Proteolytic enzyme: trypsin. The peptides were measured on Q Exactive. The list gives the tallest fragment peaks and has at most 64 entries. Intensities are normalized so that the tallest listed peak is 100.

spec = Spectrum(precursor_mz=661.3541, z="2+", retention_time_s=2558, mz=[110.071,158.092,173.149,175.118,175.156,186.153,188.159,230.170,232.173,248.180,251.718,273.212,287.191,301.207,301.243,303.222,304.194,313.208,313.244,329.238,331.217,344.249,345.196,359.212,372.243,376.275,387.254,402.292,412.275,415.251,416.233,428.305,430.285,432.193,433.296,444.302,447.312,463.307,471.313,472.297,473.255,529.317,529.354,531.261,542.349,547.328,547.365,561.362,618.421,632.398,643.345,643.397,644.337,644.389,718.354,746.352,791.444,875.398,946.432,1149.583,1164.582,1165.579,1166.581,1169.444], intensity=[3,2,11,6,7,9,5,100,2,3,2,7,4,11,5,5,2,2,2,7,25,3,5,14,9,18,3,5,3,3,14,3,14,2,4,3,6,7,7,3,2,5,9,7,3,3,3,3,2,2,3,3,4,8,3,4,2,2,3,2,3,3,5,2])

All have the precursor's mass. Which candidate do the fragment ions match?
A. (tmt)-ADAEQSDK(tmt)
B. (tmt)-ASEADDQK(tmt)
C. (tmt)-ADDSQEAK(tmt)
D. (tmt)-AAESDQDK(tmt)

Answer: C

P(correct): 99%
Labelled peaks: 230.170 (cleaved tag), 376.275 (y1), 416.233 (b2), 430.285 (y2-NH3), 301.207 (b1), 531.261 (b3), 273.212 (a1), 447.312 (y2), 746.352 (b5), 946.432 (b7), 718.354 (a5), 875.398 (b6), 791.444 (y5)